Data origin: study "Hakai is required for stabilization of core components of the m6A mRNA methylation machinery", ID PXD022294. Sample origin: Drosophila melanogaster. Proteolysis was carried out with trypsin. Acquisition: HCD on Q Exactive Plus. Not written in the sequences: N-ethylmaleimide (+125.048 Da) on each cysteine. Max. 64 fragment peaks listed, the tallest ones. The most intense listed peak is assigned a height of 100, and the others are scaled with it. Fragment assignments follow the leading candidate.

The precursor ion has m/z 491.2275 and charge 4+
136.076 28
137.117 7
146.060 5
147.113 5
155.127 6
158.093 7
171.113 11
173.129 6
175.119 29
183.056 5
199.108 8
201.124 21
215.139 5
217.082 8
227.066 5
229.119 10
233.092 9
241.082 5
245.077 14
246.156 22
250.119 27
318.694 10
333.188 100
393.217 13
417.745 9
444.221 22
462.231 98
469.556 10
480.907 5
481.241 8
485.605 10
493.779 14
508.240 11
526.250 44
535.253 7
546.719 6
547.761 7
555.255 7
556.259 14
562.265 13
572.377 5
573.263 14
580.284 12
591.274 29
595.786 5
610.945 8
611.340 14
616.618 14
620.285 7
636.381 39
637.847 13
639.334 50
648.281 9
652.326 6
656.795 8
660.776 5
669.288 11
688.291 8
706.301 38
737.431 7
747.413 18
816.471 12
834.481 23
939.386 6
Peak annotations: 136.076 imm. Y; 158.093 y1-NH3; 175.119 y1; 201.124 internal-DL-CO; 217.082 internal-ES; 227.066 internal-DE-H2O; 229.119 internal-DL; 245.077 internal-DE; 246.156 y2; 250.119 a2; 333.188 y3; 444.221 y4-H2O; 462.231 y4; 480.907 y12+++; 481.241 y12+++ M+1; 556.259 b9-NH3++; 562.265 y14+++; 573.263 y5-H2O; 591.274 y5; 595.786 y10++; 616.618 y15+++; 620.285 b10-NH3++; 652.326 y11++; 688.291 y6-H2O; 706.301 y6
Best match: NYDEHLKDLQDEESAR
ID confidence: 99%
Calculated mass: 1960.8763 Da | Explained intensity: 54% | Cleavages seen: 11 of 15 | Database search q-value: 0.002 | From protein: Nuclear pore complex protein Nup50 (Nup50, Q7K0D8) | Location: 228-243 | Order taken from the database: D3-E4, K7-Q10